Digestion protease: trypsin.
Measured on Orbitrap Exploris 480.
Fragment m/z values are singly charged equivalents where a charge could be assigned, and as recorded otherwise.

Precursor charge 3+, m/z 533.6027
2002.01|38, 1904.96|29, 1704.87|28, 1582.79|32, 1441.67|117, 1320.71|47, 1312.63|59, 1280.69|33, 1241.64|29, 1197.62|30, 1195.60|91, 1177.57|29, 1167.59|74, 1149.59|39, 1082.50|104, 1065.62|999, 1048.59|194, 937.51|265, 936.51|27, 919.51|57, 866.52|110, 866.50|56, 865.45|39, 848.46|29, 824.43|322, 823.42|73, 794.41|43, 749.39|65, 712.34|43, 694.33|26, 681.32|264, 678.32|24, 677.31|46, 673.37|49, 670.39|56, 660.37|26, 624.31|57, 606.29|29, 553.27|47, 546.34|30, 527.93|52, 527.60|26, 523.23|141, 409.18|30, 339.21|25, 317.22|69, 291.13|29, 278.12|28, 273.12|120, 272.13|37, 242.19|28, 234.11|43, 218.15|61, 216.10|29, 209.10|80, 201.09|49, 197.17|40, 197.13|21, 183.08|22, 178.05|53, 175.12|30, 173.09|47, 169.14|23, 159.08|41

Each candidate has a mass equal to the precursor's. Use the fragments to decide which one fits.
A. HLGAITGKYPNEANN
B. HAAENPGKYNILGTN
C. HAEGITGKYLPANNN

B
Matching the b and y ions to the spectrum gives 0 for A, 9 for B and 3 for C.

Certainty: 0.99
Explained peaks:
209.10: b2
216.10: y2-H2O
234.11: y2
273.12: y3-H2O
291.13: y3
409.18: b4
523.23: b5
527.60: precursor-H2O 3+
527.93: precursor-NH3 3+
677.31: b7
794.41: y7
1082.50: b10
1167.59: a11
1177.57: b11-H2O
1195.60: b11